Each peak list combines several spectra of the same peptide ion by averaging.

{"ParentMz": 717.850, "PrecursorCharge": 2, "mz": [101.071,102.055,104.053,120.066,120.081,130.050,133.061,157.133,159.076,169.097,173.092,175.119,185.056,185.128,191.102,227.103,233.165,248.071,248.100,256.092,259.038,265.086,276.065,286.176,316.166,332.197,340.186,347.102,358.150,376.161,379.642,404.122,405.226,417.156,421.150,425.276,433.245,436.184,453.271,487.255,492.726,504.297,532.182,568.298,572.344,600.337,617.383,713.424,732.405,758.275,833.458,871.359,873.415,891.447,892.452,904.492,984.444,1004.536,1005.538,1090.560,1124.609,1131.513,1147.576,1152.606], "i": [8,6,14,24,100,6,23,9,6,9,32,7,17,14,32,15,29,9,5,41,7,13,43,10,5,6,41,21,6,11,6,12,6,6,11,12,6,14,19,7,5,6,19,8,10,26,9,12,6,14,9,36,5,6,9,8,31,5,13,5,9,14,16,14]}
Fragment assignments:
mz,ion
120.07,y1
191.10,y2
276.07,b2
347.10,b3
404.12,b4
532.18,b5
758.28,b7
871.36,b8
984.44,b9
1131.51,b10
102.06,y1-18
173.09,y2-18
286.18,y3-18
433.25,y4-18
248.07,a2
157.13,internal-IA-28
185.13,internal-IA
227.10,internal-PE
332.20,internal-FIA
340.19,internal-PEL
417.16,internal-C[+57.0215]AGQ
453.27,internal-PELI
600.34,internal-PELIF
713.42,internal-PELIFI
101.07,Q immonium
120.08,F immonium
Top hit: DC[+57.0215]AGQPELIFIAT [near certain]
Modifications: carbamidomethylation on C2 | Intensity explained: 59% | Bonds covered: 10 of 12 | Organism: Escherichia coli

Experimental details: The sample was taken from Escherichia coli. Fragmentation: HCD.